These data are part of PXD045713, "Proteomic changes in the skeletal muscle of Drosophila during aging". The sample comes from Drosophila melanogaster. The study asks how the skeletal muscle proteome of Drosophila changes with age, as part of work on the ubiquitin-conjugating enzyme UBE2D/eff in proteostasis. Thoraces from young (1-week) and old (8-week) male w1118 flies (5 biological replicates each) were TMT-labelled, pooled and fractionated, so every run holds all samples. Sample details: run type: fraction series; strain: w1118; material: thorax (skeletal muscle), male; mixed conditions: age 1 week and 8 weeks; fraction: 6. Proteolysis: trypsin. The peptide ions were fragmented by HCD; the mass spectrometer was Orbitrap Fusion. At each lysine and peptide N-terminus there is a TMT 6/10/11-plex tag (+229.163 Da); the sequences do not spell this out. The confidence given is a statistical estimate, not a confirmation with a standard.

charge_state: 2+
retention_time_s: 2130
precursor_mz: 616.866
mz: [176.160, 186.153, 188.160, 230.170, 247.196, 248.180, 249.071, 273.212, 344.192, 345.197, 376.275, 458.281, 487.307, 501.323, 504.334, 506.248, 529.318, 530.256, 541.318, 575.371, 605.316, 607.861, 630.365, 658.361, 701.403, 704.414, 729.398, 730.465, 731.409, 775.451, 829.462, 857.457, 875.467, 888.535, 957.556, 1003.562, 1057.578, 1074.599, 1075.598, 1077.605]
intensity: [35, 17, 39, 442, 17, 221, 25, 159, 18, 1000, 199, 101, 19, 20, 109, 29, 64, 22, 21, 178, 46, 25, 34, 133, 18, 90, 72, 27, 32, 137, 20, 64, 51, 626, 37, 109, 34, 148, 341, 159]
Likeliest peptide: DLAEAQK, firm, 99%
Calculated mass: 1231.7178 Da | Backbone bonds with an ion: 6 of 6 | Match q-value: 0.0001
Matched peaks:
ion	m/z
intact tag	230.170
b1	345.197
y1	376.275
b2	458.281
y2-NH3	487.307
a3	501.323
y2	504.334
b3	529.318
y3	575.371
parent-H2O++	607.861
a4	630.365
b4	658.361
a5	701.403
y4	704.414
b5	729.398
y5	775.451
a6	829.462
b6	857.457
y6	888.535